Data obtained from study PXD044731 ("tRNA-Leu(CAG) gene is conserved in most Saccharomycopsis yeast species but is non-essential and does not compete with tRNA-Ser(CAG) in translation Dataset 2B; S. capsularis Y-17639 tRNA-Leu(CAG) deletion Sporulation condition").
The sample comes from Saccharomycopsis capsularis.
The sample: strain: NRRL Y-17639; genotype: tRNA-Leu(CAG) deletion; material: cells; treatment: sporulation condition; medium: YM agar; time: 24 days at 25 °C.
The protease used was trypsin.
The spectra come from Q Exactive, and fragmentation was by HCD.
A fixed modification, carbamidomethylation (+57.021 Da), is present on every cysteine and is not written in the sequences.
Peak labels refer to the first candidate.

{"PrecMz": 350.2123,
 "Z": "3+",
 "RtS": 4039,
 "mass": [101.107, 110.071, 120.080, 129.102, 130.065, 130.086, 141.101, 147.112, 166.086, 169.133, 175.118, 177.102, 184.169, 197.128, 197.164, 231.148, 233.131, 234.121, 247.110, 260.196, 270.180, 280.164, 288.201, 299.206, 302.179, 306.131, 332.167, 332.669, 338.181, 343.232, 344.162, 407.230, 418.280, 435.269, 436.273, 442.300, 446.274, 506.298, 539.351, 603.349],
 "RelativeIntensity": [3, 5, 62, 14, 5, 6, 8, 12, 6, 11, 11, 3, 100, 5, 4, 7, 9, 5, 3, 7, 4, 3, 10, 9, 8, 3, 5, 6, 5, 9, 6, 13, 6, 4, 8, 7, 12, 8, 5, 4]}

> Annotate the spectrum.
147.11,y1 +K
260.20,y2 +I
407.23,y3 +M[+15.9949]
506.30,y4 +V
603.35,y5 +P
302.18,y5++
299.21,b3 +KIG
446.27,b4 +F
129.10,y1-H2O
130.09,y1-NH3
343.23,y3-CH4SO
442.30,y4-CH4SO
539.35,y5-CH4SO
270.18,y5-CH4SO++
141.10,b3-H2O++
101.11,a1
418.28,a4
344.16,PVM[+15.9949] internal
120.08,immonium F

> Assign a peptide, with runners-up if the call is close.
  KIGFPVM[+15.9949]IK (confident, 99%)

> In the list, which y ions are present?
y1, y2, y3, y4 and y5.

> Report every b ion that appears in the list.
b3 and b4.

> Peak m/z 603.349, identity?
The ion at m/z 603.349 is y5, corresponding to the last 5 residues (PVMIK), charge 1+.